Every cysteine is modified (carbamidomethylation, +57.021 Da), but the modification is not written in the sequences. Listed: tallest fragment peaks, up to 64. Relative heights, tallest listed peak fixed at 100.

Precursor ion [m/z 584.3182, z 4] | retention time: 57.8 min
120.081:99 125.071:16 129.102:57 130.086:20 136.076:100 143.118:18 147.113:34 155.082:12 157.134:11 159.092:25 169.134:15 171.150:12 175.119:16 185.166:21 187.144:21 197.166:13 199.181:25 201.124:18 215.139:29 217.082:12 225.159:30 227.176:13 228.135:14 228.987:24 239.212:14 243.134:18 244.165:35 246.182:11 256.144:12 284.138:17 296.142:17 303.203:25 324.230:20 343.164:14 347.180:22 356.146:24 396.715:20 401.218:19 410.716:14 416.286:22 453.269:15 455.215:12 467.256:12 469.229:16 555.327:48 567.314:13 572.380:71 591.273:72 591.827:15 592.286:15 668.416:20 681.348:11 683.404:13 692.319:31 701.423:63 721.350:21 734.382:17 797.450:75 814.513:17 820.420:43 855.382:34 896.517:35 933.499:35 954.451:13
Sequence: KKGDEYVIITDGSNLEGVLGVK
How sure: 99%
Precursor mass error: -1.8 ppm | Intensity explained: 33% | Backbone bonds with an ion: 11 of 21 | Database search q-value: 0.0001 | Neutral mass: 2333.244 Da | Order not shown by the fragments: G3-Y6, I9-N14, G17-V18
Fragment matches: b2(2+) = 129.102; y1-17 = 130.086; immonium Y = 136.076; y1 = 147.113; y2 = 246.182; y3 = 303.203; b7(2+) = 410.716; y4 = 416.286; b8(2+) = 467.256; y6 = 572.380; y7-18 = 683.404; y7 = 701.423; b6 = 721.350; y8 = 814.513; b7 = 820.420; b8 = 933.499

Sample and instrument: Conditions of this sample: organism: Metallosphaera javensis; material: whole cells; treatment: none (host monoculture). Digestion was done with trypsin. Instrument used: Orbitrap Exploris 480. Fragmentation used: HCD.